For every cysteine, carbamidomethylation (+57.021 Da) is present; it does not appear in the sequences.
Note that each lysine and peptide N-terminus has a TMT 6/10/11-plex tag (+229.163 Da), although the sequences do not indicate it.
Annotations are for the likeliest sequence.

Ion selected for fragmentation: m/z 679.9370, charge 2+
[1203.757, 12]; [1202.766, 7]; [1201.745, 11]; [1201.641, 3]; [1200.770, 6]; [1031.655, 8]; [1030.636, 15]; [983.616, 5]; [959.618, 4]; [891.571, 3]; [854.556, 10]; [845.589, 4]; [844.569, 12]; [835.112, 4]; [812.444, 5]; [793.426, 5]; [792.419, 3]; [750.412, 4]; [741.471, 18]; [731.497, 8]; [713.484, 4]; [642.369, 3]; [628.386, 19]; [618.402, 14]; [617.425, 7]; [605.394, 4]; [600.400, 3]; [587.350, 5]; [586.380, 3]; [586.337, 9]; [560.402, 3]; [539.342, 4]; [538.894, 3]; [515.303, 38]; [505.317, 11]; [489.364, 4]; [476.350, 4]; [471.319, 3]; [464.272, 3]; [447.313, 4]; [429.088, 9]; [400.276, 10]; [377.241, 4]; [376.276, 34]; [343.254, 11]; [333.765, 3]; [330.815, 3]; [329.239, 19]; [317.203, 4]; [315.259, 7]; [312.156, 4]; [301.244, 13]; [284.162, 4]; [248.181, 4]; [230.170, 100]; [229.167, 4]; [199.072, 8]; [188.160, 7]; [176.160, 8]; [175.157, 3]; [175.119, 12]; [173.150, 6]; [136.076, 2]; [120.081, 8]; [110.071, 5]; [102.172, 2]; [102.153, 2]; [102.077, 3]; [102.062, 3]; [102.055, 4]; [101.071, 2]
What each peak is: y_1 376.276, y_2 505.317, y_3 618.402, y_5 844.569, y_7 1030.636, b_1 329.239, b_2 400.276, b_3 515.303, b_4 628.386, b_5 741.471, b_6 854.556, a_1 301.244, Imm-E 102.055, tag ion 230.170
Possible identities: {"VADLILEK": 0.99}
Calculated monoisotopic mass: 1357.8586 Da; Precursor mass error: +0.6 ppm; Bond coverage: 7 of 7; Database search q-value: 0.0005; Measured neutral mass: 1357.859 Da; Order not shown by the fragments: none

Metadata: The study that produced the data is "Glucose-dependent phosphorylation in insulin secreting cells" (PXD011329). The sample was taken from Rattus norvegicus. The sample: strain: INS-1E; material: cell lysate; medium: Krebs-Ringer bicarbonate HEPES buffer; multiplexed conditions: high glucose 16.7 mM and low glucose 2.5 mM at 5, 30 and 60 min. Digestion was done with trypsin. Acquired on LTQ Orbitrap Elite.